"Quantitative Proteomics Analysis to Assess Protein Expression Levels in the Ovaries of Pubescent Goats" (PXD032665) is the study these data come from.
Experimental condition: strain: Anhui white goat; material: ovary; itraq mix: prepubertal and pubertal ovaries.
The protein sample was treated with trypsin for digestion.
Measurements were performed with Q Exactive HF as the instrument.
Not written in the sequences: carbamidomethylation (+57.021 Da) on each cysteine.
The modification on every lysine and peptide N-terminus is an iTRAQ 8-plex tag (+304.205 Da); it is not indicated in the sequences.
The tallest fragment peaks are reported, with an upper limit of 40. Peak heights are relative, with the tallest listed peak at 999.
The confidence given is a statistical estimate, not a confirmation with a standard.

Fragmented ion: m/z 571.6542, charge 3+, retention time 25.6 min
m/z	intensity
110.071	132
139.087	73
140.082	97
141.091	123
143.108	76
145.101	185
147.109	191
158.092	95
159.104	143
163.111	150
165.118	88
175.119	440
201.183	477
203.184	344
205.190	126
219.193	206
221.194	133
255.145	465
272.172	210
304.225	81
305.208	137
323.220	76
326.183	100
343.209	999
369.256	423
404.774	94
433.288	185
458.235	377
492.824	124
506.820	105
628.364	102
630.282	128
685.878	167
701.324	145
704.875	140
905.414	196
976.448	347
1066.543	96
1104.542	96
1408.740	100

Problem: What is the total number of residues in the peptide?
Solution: 11 residues in total.

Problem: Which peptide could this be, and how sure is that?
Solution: KAGFAGDDAPR (0.99)

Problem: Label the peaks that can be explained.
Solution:
  158.09 y1-NH3
  175.12 y1
  255.15 y2-NH3
  272.17 y2
  326.18 y3-NH3
  343.21 y3
  369.26 b1++
  404.77 b2++
  433.29 b3++
  458.24 y4
  506.82 b4++
  628.36 b7++
  630.28 y6
  685.88 b8++
  701.32 y7
  905.41 y9
  976.45 y10